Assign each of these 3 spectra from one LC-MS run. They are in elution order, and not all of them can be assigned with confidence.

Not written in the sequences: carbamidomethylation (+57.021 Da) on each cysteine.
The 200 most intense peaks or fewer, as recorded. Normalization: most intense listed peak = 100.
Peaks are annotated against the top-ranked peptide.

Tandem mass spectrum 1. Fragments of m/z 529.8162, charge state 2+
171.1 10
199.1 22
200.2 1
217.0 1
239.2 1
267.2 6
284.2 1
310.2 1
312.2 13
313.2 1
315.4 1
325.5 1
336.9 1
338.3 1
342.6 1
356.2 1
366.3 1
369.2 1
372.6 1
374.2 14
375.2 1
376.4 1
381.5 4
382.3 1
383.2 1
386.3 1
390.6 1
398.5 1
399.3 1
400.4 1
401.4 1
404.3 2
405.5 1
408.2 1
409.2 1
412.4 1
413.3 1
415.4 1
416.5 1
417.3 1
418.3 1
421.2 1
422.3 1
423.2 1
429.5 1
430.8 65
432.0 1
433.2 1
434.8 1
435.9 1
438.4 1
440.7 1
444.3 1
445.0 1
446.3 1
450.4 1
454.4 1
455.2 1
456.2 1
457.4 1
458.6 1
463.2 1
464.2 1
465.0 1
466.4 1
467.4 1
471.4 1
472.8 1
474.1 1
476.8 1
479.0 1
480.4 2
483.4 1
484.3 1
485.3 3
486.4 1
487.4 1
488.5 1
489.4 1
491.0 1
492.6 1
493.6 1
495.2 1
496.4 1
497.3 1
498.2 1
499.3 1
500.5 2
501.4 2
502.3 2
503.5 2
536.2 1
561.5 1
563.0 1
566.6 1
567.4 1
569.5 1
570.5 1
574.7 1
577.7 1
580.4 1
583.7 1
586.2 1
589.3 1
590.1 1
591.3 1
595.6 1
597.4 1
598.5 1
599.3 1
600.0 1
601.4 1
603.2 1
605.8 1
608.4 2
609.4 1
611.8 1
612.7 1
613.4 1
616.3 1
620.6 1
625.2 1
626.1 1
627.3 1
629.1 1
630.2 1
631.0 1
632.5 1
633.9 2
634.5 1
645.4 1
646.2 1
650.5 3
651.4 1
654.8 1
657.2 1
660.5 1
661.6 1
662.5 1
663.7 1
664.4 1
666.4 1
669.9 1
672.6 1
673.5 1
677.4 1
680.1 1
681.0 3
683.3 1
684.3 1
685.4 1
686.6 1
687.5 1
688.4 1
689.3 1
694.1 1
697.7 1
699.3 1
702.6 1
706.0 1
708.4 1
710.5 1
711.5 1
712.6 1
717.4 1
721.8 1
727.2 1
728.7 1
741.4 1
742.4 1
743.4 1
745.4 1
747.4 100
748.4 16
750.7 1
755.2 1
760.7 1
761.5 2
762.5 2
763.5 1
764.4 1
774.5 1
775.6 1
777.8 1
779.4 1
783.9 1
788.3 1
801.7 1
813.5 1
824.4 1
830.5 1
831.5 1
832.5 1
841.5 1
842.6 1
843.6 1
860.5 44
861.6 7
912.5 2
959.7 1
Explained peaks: a2 = 171.1, b2 = 199.1, b3 = 312.2, y3 = 374.2, y3+i = 375.2, y7^2 = 430.8, y4-18 = 485.3, y4-18+i = 486.4, y5 = 650.5, y5+i = 651.4, y6 = 747.4, y6+i = 748.4, y7 = 860.5, y7+i = 861.6
Top candidate: VVLPFEQVK
Probability correct: 0.99

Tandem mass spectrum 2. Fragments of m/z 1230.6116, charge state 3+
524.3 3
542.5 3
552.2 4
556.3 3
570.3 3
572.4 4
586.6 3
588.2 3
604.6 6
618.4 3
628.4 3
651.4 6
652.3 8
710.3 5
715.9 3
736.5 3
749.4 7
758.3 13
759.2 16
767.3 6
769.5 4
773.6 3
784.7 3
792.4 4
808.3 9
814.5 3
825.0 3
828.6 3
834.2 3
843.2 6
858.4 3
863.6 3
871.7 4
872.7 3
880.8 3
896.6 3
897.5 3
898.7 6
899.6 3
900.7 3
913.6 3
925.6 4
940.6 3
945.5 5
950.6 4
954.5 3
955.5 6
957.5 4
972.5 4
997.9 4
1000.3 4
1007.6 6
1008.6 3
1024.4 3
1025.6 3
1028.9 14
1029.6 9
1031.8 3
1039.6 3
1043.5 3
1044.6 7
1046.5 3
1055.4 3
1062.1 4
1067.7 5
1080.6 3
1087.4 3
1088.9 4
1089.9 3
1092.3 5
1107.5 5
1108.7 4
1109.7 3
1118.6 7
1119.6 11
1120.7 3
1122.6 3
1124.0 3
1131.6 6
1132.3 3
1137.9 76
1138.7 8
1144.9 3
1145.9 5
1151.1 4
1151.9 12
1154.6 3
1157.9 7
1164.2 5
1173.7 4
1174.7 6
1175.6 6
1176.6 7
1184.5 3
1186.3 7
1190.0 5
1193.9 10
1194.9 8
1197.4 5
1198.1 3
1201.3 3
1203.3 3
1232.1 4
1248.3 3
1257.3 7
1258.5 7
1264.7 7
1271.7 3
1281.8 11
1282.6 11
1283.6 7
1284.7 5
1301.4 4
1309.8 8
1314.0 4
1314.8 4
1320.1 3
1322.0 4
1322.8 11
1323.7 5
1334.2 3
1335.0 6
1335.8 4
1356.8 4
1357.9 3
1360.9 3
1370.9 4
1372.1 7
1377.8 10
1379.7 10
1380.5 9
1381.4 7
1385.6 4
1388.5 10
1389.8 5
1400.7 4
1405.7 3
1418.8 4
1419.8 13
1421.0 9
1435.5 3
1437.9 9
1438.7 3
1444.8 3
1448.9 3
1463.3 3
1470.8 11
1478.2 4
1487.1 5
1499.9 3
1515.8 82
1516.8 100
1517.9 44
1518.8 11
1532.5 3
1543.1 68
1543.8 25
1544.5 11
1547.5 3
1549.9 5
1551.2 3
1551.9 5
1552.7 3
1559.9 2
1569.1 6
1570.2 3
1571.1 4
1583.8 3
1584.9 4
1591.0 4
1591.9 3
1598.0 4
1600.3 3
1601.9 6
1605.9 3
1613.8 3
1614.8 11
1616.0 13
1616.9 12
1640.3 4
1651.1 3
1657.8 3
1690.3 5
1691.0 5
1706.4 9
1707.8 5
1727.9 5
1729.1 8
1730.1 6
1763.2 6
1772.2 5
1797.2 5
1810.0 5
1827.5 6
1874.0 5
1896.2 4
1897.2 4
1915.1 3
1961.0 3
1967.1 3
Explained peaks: y4 = 572.4, y6 = 792.4, y12^2 = 808.3, b7 = 814.5, y7 = 955.5, y25^3 or b18-17^2 = 1028.9, b9 = 1044.6, y8 = 1118.6, y19^2 = 1193.9, y9 = 1281.8, y9+i = 1282.6, y22^2 = 1379.7, y10 = 1418.8, y11 = 1515.8, y12 = 1614.8, y12+i = 1616.0, y13 = 1727.9
Top candidate: YNPNDPLDDEKPLVYSVIVPHYYYGYYVYK via the M+3 peak
Probability correct: 0.80

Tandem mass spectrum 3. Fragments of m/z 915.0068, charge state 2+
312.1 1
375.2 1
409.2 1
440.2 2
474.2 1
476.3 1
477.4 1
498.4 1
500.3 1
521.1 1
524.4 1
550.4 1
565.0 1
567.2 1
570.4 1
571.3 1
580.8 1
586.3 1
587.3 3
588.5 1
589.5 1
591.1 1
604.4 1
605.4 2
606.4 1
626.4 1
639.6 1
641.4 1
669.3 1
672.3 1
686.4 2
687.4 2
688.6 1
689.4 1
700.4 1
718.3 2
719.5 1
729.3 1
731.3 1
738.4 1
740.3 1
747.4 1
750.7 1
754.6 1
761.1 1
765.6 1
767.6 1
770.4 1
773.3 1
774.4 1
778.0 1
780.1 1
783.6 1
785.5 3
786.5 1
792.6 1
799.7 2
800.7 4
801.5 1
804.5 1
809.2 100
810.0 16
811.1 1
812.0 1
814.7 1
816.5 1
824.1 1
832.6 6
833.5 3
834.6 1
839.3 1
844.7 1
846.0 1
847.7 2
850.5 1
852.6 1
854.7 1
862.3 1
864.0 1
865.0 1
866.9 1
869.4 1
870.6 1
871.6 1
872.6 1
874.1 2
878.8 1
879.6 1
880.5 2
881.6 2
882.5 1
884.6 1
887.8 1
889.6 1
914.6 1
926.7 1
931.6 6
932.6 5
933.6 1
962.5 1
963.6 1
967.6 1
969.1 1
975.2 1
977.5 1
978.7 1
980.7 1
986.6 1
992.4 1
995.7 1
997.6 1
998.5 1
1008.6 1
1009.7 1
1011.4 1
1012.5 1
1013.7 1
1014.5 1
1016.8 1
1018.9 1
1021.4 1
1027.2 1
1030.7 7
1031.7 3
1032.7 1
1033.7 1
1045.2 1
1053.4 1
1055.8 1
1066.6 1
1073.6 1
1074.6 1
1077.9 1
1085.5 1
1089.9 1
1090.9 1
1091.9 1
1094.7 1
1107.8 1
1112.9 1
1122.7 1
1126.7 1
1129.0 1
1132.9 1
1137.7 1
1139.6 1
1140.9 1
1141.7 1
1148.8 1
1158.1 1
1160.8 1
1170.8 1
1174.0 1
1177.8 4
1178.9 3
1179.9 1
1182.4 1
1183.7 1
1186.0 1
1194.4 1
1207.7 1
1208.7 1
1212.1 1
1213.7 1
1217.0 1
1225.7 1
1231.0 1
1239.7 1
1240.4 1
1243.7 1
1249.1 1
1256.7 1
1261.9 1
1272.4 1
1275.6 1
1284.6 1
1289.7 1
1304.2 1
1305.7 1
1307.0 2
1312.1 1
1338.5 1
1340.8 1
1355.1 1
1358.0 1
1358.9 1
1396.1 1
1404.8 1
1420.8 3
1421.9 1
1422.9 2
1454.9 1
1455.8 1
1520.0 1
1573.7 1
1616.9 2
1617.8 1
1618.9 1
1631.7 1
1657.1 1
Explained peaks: y5-18 = 587.3, y5-18+i = 588.5, b7 = 799.7, y14^2 = 809.2, y7 = 832.6, y7+i = 833.5, y8 = 931.6, y9 = 1030.7, y9+i = 1031.7, y10 = 1177.8, y10+i = 1178.9, y12 = 1420.8, y12+i = 1421.9, y14 = 1616.9, y14+i = 1617.8
Top candidate: LVPVDQFVVNLETDLK
Probability correct: 0.99

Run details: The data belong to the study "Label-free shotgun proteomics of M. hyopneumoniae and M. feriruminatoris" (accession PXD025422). Organisms in this study: Mesomycoplasma hyopneumoniae 232 and Mycoplasma feriruminatoris. The sample: strain: 232; material: cells; medium: Hayflick medium without glucose with 0.5% sodium pyruvate; time: 48 h growth. enzyme=trypsin. For these measurements the instrument was LTQ Orbitrap Velos and fragmentation was done by CID. Fragments were measured at unit resolution, so match them within 0.5 m/z.